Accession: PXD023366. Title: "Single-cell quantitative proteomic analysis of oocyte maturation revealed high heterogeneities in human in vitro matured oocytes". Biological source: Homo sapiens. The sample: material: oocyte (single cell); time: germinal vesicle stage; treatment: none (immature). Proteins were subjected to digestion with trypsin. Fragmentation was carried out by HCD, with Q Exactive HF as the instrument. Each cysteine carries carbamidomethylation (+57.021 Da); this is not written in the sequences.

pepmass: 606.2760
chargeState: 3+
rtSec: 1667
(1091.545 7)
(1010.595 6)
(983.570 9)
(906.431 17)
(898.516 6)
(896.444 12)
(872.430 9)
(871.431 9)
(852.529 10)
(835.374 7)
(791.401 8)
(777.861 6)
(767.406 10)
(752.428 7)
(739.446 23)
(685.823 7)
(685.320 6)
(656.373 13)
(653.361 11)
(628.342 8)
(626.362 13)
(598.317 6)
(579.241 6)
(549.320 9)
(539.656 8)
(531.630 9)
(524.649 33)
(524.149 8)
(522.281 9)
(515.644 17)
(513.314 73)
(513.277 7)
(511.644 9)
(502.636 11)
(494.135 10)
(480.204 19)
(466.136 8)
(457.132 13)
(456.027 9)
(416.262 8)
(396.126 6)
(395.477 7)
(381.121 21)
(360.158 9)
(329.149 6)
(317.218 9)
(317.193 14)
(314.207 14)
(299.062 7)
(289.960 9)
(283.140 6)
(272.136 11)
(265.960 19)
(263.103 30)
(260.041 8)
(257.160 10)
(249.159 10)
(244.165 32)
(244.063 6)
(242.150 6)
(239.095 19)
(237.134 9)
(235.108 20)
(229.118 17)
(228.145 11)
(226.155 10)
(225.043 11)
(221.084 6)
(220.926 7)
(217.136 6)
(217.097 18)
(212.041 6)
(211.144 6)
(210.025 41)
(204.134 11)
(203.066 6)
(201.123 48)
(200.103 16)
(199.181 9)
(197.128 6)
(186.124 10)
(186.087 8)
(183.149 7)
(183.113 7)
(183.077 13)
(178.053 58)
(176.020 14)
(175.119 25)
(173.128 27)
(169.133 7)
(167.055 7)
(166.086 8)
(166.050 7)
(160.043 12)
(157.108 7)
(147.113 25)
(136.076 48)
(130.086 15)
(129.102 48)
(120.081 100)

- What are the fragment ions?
  - 120.081: Imm-F
- 513.314: y5
- 136.076: Imm-Y
- 263.103: b2
- 175.119: y1
- 235.108: a2
- 906.431: y8
- 317.193: y3
- 228.145: y2-18
- 257.160: y5^2
- 416.262: y4
- 791.401: y7
- 628.342: y6
- 1091.545: y10
- 835.374: y15^2
- 157.108: y1-18
- 685.823: y12^2 13C
- 777.861: y14^2
- 242.150: internal-VAA
- 685.320: y12^2

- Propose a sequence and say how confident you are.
  FDANYDGKDYDPVAAR
Match confidence: 0.99